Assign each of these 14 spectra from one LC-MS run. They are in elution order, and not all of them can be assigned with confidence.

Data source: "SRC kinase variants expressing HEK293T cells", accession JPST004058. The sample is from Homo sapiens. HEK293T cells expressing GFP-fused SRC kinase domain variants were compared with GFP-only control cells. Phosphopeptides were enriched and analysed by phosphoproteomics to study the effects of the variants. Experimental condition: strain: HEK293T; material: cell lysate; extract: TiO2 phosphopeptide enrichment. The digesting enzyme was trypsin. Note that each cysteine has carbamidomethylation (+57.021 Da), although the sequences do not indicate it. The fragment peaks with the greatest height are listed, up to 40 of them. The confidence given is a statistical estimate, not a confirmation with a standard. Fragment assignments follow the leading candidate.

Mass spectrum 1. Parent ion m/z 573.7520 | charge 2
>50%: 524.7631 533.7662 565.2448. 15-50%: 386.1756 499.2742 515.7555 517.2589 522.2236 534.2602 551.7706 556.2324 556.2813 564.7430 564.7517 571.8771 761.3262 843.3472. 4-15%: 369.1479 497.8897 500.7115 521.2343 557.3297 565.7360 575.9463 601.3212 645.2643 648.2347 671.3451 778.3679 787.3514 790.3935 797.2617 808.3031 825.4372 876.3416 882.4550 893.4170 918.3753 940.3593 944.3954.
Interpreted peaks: b3-NH3 at 369.1479 | b3 at 386.1756 | precursor-H3PO4++ at 524.7631 | precursor-H2O++ at 564.7430 | precursor-NH3++ at 565.2448 | y4 at 648.2347 | y5 at 761.3262 | b6 at 843.3472 | y6 at 876.3416
Candidate: NRDLTY(+79.97)ER
Estimated confidence: 0.90
Could also be: NRDLT(+79.97)YER, probability 0.10
Protein match: Zinc finger MYM-type protein 4 (ZMYM4, Q5VZL5)

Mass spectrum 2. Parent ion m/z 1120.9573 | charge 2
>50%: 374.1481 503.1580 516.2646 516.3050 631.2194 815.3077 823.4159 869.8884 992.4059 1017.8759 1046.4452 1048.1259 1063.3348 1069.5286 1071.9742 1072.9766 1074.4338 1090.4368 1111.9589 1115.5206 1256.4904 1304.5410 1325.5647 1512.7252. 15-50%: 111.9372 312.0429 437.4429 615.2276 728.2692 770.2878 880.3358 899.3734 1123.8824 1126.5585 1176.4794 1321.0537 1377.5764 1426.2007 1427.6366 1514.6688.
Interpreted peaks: b4 at 503.1580 | b5 at 631.2194 | b6 at 728.2692 | b7 at 815.3077 | y17++ at 869.8884 | y11-H3PO4 at 1069.5286 | precursor-H3PO4++ at 1071.9742 | b10 at 1074.4338 | precursor-H2O++ at 1111.9589 | y13 at 1325.5647 | y16-H3PO4 at 1512.7252
Candidate: EEEDQPSTSATQSS(+79.97)PAPGQSK
Estimated confidence: 0.40
Could also be: EEEDQPSTSATQSSPAPGQS(+79.97)K, probability 0.25; EEEDQPSTSATQS(+79.97)SPAPGQSK, probability 0.20
Protein match: Histone acetyltransferase p300 (EP300, Q09472)

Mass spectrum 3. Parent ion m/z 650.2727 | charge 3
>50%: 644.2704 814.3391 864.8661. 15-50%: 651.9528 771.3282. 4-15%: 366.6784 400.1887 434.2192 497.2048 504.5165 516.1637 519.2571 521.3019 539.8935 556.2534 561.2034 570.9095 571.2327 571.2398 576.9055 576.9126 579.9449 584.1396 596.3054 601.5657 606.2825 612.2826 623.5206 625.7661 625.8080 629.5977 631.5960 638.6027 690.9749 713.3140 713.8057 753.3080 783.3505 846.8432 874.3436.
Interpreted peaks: y8++ at 434.2192 | y15+++ at 576.9126 | precursor-H2O+++ at 644.2704 | y12++ at 713.3140 | y14++ at 814.3391 | y15++ at 864.8661
Candidate: GYTSDSEVY(+79.97)TDHGRPGK
Estimated confidence: 0.90
Could also be: n/a
Protein match: Golgi-specific brefeldin A-resistance guanine nucleotide exchange factor 1 (GBF1, Q92538)

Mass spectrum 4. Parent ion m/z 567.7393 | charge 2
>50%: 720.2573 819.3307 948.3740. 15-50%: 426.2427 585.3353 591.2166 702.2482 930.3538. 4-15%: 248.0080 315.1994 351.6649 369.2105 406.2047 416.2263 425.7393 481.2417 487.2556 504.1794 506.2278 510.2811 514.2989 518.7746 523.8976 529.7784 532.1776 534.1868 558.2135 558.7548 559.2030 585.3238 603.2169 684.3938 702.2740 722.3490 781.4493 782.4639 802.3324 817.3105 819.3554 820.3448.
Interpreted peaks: y4 at 534.1868 | y5 at 591.2166 | y6-H2O at 702.2482 | y6 at 720.2573 | y7 at 819.3307 | y8-H2O at 930.3538 | y8 at 948.3740
Candidate: SVEVEGY(+79.97)GSK
Estimated confidence: 0.99
Could also be: n/a
Protein match: ATP-dependent RNA helicase DHX30 (DHX30, Q7L2E3)

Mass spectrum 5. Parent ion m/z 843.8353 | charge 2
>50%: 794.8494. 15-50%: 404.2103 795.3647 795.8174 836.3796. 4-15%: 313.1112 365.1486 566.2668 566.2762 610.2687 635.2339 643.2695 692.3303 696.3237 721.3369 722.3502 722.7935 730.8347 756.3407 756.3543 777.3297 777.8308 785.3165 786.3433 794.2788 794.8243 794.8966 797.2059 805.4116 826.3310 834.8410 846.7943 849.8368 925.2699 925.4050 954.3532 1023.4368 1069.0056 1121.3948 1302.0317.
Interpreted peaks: y5 at 566.2668 | b6 at 635.2339 | y12++ at 722.7935 | precursor-H3PO4++ at 794.8494 | precursor-H2O++ at 834.8410 | b9-H3PO4 at 1023.4368 | b9 at 1121.3948
Candidate: NQGGYDRYS(+79.97)GGNYR
Estimated confidence: 0.35
Could also be: NQGGYDRY(+79.97)SGGNYR, probability 0.15; NQGGY(+79.97)DRYSGGNYR, probability 0.10

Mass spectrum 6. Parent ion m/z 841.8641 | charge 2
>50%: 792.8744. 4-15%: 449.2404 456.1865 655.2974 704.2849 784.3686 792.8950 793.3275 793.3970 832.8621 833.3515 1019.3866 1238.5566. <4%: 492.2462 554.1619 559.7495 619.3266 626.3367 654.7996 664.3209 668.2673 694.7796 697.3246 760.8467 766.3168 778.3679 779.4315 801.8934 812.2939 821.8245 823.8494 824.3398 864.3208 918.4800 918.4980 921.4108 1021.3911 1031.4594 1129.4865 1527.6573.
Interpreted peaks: b4 at 449.2404 | y5-H3PO4 at 456.1865 | y5 at 554.1619 | y13-H3PO4++ at 654.7996 | y13-H3PO4++ 13C at 655.2974 | b6 at 664.3209 | y12++ at 668.2673 | y13-H2O++ at 694.7796 | precursor-H3PO4++ at 792.8744 | precursor-H2O++ at 832.8621 | precursor-NH3++ at 833.3515 | y9-H3PO4 at 921.4108 | y9 at 1019.3866 | b14 at 1527.6573
Candidate: YLATSQPRPDS(+79.97)SGSH
Estimated confidence: 0.40
Could also be: YLATSQPRPDSS(+79.97)GSH, probability 0.25; YLATSQPRPDSSGS(+79.97)H, probability 0.25
Protein match: Protein tweety homolog 3 (TTYH3, Q9C0H2)

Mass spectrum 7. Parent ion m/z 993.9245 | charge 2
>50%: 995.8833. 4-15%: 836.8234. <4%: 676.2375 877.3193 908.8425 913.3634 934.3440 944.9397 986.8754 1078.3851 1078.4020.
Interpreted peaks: precursor-H3PO4++ at 944.9397
Candidate: SASQDCIETT(+79.97)PGAQEGKK
Estimated confidence: 0.25
Could also be: S(+79.97)ASQDCIETTPGAQEGKK, probability 0.15; SASQDCIET(+79.97)TPGAQEGKK, probability 0.10; SAS(+79.97)QDCIETTPGAQEGKK, probability 0.10

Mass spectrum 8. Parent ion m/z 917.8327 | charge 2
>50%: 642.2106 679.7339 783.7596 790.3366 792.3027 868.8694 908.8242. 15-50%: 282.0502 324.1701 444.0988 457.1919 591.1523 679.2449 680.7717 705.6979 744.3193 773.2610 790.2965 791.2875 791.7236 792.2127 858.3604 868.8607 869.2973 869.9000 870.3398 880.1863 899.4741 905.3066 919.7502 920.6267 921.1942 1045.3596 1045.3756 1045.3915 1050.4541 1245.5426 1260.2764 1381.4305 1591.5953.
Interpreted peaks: b3-H2O at 444.0988 | b4 at 591.1523 | y6-NH3 at 773.2610 | y6 at 790.2965 | precursor-H3PO4++ at 868.8607 | y7 at 905.3066 | precursor-H2O++ at 908.8242 | b8 at 1045.3756
Candidate: MSY(+79.97)EPNKDPY(+79.97)GSMR
Estimated confidence: 0.50
Could also be: MSY(+79.97)EPNKDPYGS(+79.97)MR, probability 0.05

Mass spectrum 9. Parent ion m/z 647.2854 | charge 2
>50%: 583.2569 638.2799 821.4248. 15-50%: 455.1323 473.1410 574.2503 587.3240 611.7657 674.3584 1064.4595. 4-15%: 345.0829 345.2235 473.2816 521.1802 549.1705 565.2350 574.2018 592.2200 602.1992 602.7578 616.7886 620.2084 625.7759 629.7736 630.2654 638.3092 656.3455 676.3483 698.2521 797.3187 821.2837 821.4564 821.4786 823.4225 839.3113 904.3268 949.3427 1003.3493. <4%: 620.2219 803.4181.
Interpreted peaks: TY(+79.97) internal at 345.0829 | y3 at 345.2235 | b4-H2O at 455.1323 | b4 at 473.1410 | y4 at 473.2816 | GTY(+79.97)F internal at 549.1705 | y9-H2O++ at 574.2503 | y9++ at 583.2569 | y5 at 587.3240 | b5-H2O at 602.1992 | y10-H2O++ at 602.7578 | y10++ at 611.7657 | b5 at 620.2084 | precursor-H2O++ at 638.2799 | y6-H2O at 656.3455 | y6 at 674.3584 | y7-H2O at 803.4181 | b7 at 821.2837 | y7 at 821.4248 | b8 at 949.3427 | b9-NH3 at 1003.3493 | y8 at 1064.4595
Candidate: AGTY(+79.97)FSNQAVR
Estimated confidence: 0.99
Could also be: n/a
Protein match: Protein RRP5 homolog (PDCD11, Q14690)

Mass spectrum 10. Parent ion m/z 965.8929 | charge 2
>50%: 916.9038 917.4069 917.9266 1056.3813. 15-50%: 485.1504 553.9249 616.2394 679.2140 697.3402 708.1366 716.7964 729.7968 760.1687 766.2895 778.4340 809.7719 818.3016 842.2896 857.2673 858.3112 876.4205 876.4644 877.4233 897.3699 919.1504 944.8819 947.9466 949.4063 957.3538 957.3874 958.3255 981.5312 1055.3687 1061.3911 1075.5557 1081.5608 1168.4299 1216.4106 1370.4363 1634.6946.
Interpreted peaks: b10-H2O++ at 616.2394 | y8-H3PO4 at 778.4340 | b6 at 857.2673 | y8 at 876.4205 | y8 13C at 877.4233 | y15++ at 897.3699 | precursor-H3PO4++ at 916.9038 | precursor-H3PO4++ 13C at 917.4069 | precursor-NH3++ at 957.3874 | b8 at 1055.3687
Candidate: HCSTY(+79.97)QPTPPLS(+79.97)PASK
Estimated confidence: 0.30
Could also be: HCSTY(+79.97)QPTPPLSPAS(+79.97)K, probability 0.10; HCS(+79.97)TYQPTPPLS(+79.97)PASK, probability 0.05; HCST(+79.97)YQPTPPLS(+79.97)PASK, probability 0.05

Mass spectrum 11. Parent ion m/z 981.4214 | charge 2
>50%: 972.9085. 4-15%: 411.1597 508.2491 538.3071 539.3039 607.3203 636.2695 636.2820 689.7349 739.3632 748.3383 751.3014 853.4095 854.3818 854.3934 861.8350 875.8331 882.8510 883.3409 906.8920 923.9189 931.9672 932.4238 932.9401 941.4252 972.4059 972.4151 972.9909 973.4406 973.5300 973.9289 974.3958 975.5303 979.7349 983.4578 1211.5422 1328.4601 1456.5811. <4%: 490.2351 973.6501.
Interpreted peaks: y3 at 411.1597 | b4-H2O at 490.2351 | b4 at 508.2491 | y5-H3PO4 at 538.3071 | b5 at 607.3203 | y5 at 636.2695 | y6 at 751.3014 | y8-H3PO4 at 853.4095 | precursor-H3PO4++ at 932.4238 | precursor-H2O++ at 972.4151 | precursor-NH3++ at 972.9085 | b11 at 1211.5422
Candidate: QLEHVMDSAAEDPQS(+79.97)PK
Estimated confidence: 0.90
Could also be: n/a
Protein match: Kinesin-like protein KIF15 (KIF15, Q9NS87)

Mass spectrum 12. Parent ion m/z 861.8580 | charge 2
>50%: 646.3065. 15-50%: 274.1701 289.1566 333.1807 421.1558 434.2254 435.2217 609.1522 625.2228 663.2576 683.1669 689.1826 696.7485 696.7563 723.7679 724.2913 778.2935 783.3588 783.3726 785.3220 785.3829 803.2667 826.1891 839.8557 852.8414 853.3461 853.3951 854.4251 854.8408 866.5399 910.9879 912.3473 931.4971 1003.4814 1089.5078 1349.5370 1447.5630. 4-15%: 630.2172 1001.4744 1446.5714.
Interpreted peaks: y3 at 333.1807 | y4 at 434.2254 | y6 at 646.3065 | y12++ at 723.7679 | b12++ at 724.2913 | y7 at 783.3588 | precursor-H2O++ at 852.8414 | precursor-NH3++ at 853.3461 | y9 at 1001.4744 | y12 at 1446.5714 | b12 at 1447.5630
Candidate: YIY(+79.97)DSAFHPDTGEK
Estimated confidence: 0.50
Could also be: YIYDS(+79.97)AFHPDTGEK, probability 0.45
Protein match: Sideroflexin-1 (SFXN1, Q9H9B4)

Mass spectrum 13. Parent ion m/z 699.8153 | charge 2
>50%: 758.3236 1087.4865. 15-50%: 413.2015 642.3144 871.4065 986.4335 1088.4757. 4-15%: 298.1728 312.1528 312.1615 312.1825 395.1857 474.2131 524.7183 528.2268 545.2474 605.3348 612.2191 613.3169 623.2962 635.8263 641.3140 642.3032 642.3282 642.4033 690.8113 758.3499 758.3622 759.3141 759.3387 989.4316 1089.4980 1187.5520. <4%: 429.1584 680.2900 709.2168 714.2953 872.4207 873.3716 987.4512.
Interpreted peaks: b3 at 312.1528 | b4-H2O at 395.1857 | b4 at 413.2015 | b5 at 528.2268 | a6 at 613.3169 | b6-H2O at 623.2962 | b6 at 641.3140 | y11++ at 642.3032 | precursor-H2O++ at 690.8113 | y6 at 758.3236 | y7 at 871.4065 | y8 at 986.4335 | y9 at 1087.4865
Candidate: DPVTDIPY(+79.97)ATAR
Estimated confidence: 0.90
Could also be: n/a
Protein match: Vacuolar protein sorting-associated protein 72 homolog (VPS72, Q15906)

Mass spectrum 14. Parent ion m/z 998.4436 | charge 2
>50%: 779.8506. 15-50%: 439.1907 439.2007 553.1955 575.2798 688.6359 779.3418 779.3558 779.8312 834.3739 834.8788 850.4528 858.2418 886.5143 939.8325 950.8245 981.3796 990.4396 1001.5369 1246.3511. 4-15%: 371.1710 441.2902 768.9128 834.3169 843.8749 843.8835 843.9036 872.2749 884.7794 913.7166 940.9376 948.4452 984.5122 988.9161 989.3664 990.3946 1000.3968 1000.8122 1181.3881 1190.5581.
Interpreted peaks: b3 at 439.2007 | y12++ at 779.3558 | y13-H2O++ at 834.3739 | y13-NH3++ at 834.8788 | y7 at 886.5143 | y8-NH3 at 984.5122 | y8 at 1001.5369
Candidate: FYQPY(+79.97)SEDTQQQIIR
Estimated confidence: 0.50
Could also be: FYQPYS(+79.97)EDTQQQIIR, probability 0.10